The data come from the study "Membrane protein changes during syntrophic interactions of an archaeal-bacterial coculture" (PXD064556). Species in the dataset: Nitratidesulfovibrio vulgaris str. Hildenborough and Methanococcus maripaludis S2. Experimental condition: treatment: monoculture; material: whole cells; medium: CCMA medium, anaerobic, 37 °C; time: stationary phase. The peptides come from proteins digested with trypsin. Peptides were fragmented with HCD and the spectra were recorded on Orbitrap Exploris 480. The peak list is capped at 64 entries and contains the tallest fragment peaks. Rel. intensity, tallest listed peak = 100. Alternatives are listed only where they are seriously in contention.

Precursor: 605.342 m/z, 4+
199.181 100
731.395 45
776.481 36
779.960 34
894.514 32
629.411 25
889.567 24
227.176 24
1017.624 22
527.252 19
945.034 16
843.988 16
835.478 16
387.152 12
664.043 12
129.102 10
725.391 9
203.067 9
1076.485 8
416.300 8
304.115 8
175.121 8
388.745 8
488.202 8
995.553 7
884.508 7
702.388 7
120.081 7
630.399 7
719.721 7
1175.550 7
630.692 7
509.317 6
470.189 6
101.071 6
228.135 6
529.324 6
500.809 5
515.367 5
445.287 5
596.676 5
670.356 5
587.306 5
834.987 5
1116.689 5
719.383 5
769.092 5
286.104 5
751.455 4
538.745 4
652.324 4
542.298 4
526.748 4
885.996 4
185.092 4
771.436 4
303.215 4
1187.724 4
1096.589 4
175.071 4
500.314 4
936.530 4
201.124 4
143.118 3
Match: LISDTTTQGGKEAVQLFNVLKR
P(correct): 99%
Mods: none
Elemental formula: C106H180N30O34
Theoretical neutral mass: 2417.3278 Da
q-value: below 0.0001
Organism: Methanococcus maripaludis
Measured neutral mass: 2417.339 Da
Residues whose order the peaks leave open: G10-E12
Peaks accounted for: {"a2": 199.181, "y20^3+": 731.395, "y6": 776.481, "y14^2+": 779.960, "y16^2+": 894.514, "y5": 629.411, "y7": 889.567, "b2": 227.176, "y8": 1017.624, "y17^2+": 945.034, "y15^2+": 843.988, "y15-NH3^2+": 835.478, "y18^3+": 664.043, "int(SD)": 203.067, "y3": 416.300, "int(SDT)": 304.115, "y1": 175.121, "y6^2+": 388.745, "y18^2+": 995.553, "y19^3+": 702.388, "immonium F": 120.081, "y8^2+": 509.317, "immonium Q": 101.071, "int(VQ)": 228.135, "y8-NH3^2+": 500.809, "y4": 515.367, "y7^2+": 445.287, "y16^3+": 596.676, "y15-H2O^2+": 834.987, "y9": 1116.689, "y21^3+": 769.092, "int(SDT-H2O)": 286.104, "y13^2+": 751.455, "y16-NH3^2+": 885.996, "y2": 303.215, "y10": 1187.724, "y20^2+": 1096.589, "int(SD-CO)": 175.071, "y17-NH3^2+": 936.530, "int(IS)": 201.124}